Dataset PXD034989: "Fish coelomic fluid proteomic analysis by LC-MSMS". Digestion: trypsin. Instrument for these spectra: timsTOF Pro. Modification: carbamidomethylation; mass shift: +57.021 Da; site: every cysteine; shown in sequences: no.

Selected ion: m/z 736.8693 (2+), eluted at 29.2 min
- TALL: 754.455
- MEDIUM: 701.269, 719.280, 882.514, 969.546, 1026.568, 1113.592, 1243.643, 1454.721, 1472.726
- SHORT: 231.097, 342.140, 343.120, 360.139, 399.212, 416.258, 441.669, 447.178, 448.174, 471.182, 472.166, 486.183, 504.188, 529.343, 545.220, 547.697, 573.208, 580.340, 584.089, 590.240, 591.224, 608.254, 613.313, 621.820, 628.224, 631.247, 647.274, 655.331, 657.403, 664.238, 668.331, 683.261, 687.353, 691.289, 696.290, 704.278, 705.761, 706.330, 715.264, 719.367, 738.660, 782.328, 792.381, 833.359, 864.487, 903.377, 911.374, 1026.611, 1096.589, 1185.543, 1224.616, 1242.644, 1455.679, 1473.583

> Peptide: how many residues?
Peptide length = 13 residues.

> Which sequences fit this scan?
TEESGSQPQLQIR
Estimated confidence: 0.99

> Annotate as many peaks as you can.
416.26 [y3] | 529.34 [y4] | 657.40 [y5] | 754.46 [y6] | 882.51 [y7] | 969.55 [y8] | 1026.57 [y9] | 1113.59 [y10] | 1242.64 [y11] | 621.82 [y11^2+] | 231.10 [b2] | 360.14 [b3] | 447.18 [b4] | 504.19 [b5] | 591.22 [b6] | 719.28 [b7] | 1185.54 [b11] | 1096.59 [y10-NH3] | 1224.62 [y11-H2O] | 613.31 [y11-NH3^2+] | 486.18 [b5-H2O] | 573.21 [b6-H2O] | 701.27 [b7-H2O] | 691.29 [a7] | 1472.73 [parent] | 580.34 [internal PQLQI]

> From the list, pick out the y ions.
y3, y4, y5, y6, y7, y8, y9, y10 and y11.

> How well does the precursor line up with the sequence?
The m/z should be 736.8706 in theory, so the error is -1.8 ppm.

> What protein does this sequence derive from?
Hypoxia up-regulated protein 1 (hyou1, A0A977XC51, Oncorhynchus mykiss), residues 242 to 254; the same sequence is also encoded elsewhere (other genes: 2).